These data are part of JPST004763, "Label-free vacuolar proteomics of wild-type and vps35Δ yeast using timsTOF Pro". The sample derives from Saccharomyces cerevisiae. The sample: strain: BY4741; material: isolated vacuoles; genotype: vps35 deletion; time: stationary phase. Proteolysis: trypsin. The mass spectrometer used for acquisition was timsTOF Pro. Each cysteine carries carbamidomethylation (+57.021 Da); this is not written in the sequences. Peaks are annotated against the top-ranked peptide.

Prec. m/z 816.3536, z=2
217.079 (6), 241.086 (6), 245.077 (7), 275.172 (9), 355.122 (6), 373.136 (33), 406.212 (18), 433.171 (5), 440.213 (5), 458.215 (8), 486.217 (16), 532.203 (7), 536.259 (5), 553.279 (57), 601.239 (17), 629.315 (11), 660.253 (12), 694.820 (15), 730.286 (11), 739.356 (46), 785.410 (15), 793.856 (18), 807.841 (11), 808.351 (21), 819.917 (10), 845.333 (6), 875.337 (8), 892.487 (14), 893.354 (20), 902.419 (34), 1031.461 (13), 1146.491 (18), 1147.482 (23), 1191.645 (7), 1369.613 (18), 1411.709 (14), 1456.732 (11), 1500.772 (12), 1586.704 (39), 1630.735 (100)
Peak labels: a2 = 217.079; b2 = 245.077; y2 = 275.172; b3-18 = 355.122; b3 = 373.136; y3 = 406.212; b4 = 486.217; y4-17 = 536.259; y4 = 553.279; b5 = 601.239; b6 = 730.286; y5 = 739.356; precursor-17^2+ = 807.841; b7-18 = 875.337; b7 = 893.354; y6 = 902.419; y7 = 1031.461; y8 = 1146.491; y10-18 = 1369.613
Leading candidate: DEQLDEYWFMQK, confident
Molecular formula: C74H102N16O24S; Calculated mass: 1630.6974 Da; Mass error: -2.9 ppm; Matched intensity: 50%; Bond coverage: 9 of 11; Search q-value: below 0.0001; Protein match: Phospholipid-transporting ATPase NEO1 (NEO1, P40527); Position in protein: 653-664; Order taken from the database: D1-E2, Q11-K12